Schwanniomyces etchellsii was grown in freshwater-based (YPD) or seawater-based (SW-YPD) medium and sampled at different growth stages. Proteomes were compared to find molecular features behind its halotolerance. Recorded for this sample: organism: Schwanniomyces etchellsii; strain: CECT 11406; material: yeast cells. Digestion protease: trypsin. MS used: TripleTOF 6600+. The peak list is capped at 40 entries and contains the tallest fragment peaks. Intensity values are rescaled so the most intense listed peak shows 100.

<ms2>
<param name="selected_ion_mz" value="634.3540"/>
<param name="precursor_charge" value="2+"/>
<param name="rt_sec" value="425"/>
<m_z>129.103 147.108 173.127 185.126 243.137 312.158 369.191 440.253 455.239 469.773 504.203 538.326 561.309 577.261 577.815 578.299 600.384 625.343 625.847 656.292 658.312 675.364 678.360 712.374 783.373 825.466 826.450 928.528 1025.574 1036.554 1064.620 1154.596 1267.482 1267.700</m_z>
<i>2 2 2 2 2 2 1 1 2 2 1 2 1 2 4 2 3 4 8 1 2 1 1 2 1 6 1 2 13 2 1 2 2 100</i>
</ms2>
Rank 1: IESILKENHGK (0.99)
Molecular formula: C55H94N16O18 | Explained intensity: 83% | Bonds covered: 7 of 10 | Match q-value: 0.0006 | Observed mass: 1266.693 Da | Order taken from the database: K6-E7, N8-G10
Identified fragments: 129.103: y1-H2O+; 243.137: b2+; 312.158: b3-H2O+; 455.239: y4+; 469.773: y8++; 538.326: b5-H2O+; 561.309: b10++; 577.815: y10++; 625.343: precursor-H2O++; 625.847: precursor-NH3++; 712.374: y6+; 825.466: y7+; 1025.574: y9+; 1154.596: y10+; 1267.700: precursor+